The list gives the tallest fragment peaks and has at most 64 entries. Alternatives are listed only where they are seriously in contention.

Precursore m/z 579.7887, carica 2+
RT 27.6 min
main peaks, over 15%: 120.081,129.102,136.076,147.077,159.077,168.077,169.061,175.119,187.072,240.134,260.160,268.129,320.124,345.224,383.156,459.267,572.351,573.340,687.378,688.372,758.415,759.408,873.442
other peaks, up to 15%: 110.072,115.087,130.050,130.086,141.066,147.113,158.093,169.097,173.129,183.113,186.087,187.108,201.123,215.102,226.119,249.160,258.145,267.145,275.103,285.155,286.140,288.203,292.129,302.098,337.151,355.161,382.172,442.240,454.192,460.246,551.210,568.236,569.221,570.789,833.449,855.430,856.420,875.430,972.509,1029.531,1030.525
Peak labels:
175.119	y1
288.203	y2
345.224	y3
459.267	y4
572.351	y5
687.378	y6
758.415	y7
873.442	y8
972.509	y9
1029.531	y10
186.087	b2
285.155	b3
442.240	y4-NH3
855.430	y8-H2O
856.420	y8-NH3
168.077	b2-H2O
169.061	b2-NH3
267.145	b3-H2O
268.129	b3-NH3
382.172	b4-H2O
383.156	b4-NH3
454.192	b5-NH3
568.236	b6-H2O
569.221	b6-NH3
158.093	a2
570.789	precursor-NH3(2+)
159.077	DA-CO internal
187.072	DA internal
187.108	VD-CO internal
215.102	VD internal
286.140	VDA internal
302.098	DAD internal
Peptide: QGVDADINGLR picked at isotope +1 (70%) / Q[Deamidated]GVDADINGLR (15%)
The 1 Da shift has two readings: isotope or deamidation.
Protein: Keratin, type I cytoskeletal 9 (KRT9, P35527)
Protein positions: 251-261
Species: Homo sapiens
Precursor neutral mass: 1157.563 Da (M+1 peak)

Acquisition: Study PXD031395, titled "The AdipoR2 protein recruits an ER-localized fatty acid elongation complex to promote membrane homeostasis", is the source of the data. The study's record names Caenorhabditis elegans and Homo sapiens. Conditions of this sample: strain: HEK293; material: cells; extract: anti-HA immunoprecipitate; method: Q Exactive HF, HCD. Digestion of the proteins employed trypsin. Note that fragmentation was by HCD.